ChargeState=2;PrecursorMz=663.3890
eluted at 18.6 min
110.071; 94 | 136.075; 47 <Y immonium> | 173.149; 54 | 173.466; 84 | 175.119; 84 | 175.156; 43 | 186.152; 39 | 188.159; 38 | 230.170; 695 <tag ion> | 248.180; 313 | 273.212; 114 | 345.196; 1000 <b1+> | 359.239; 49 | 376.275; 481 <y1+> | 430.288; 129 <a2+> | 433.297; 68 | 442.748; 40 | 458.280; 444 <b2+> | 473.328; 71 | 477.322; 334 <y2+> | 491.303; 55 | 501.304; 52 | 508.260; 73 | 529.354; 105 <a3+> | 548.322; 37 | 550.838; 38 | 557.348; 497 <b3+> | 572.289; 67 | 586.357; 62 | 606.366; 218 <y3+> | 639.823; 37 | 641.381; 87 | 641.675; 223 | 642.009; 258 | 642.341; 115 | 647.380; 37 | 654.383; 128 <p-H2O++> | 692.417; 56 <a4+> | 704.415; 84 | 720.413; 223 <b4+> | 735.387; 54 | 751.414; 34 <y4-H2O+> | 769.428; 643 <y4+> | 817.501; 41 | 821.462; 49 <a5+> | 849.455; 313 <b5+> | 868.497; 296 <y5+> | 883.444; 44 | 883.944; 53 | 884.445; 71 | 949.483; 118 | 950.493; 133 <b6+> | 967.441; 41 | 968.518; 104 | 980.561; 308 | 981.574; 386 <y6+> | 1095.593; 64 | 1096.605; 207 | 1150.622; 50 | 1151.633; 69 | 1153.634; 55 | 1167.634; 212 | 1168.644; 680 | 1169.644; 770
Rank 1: (tmt)-DLVYETK(tmt)
Confidence: 99%
Chemical formula: C55[13C]8H102N10[15N]2O18
Share of listed intensity explained: 54%
Bonds covered: 6 of 6
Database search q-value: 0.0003
From protein: Uncharacterized protein (CTHT_0000880, G0RYX1)
Protein positions: 464-470
Neutral mass: 1324.763 Da

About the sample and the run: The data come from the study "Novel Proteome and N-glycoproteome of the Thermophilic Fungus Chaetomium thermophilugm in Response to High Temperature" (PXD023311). Sample from Thermochaetoides thermophila. Peptides were generated by digestion with trypsin. Instrument: Q Exactive Plus (fragmentation by HCD).